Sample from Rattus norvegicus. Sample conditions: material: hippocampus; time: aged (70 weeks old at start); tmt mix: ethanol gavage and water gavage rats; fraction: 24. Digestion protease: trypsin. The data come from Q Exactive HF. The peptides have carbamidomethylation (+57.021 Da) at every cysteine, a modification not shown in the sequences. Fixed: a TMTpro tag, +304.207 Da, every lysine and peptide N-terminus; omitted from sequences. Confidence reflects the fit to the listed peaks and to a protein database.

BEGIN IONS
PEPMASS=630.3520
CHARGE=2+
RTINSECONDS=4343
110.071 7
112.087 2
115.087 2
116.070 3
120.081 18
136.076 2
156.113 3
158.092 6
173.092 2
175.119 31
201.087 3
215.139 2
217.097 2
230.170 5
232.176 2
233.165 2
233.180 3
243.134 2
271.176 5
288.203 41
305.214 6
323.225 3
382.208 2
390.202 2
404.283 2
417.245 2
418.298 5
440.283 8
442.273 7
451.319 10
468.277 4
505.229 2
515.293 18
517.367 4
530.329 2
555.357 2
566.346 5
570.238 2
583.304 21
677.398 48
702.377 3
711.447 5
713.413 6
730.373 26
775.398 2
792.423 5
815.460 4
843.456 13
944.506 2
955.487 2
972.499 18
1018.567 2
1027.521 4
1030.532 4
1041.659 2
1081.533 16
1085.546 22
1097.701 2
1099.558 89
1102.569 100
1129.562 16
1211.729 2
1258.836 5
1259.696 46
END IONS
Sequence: YDFIEIR
Confidence in the match: 99%
Close rivals: n/a
Modifications: only the fixed ones
Formula: C53[13C]7H91N11[15N]2O16
Monoisotopic mass: 1258.6882 Da
Error: +1.0 ppm
Intensity explained: 46%
Bonds covered: 6 of 6
Taxon: Rattus norvegicus
Identified fragments:
| m/z | ion |
|---|---|
| 677.398 | y5 |
| 1259.696 | precursor |
| 288.203 | y2 |
| 175.119 | y1 |
| 730.373 | b3 |
| 583.304 | b2 |
| 120.081 | F immonium |
| 972.499 | b5 |
| 843.456 | b4 |
| 440.283 | a1 |
| 305.214 | intact tag |
| 158.092 | y1-NH3 |
| 792.423 | y6 |
| 271.176 | y2-NH3 |
| 468.277 | b1 |
| 815.460 | a4 |
| 702.377 | a3 |
| 775.398 | y6-NH3 |
| 417.245 | y3 |
| 944.506 | a5 |
| 136.076 | Y immonium |
| 530.329 | y4 |
| 390.202 | int. FIE |
| 112.087 | R-NH3 immonium |
| 505.229 | int. DFIE |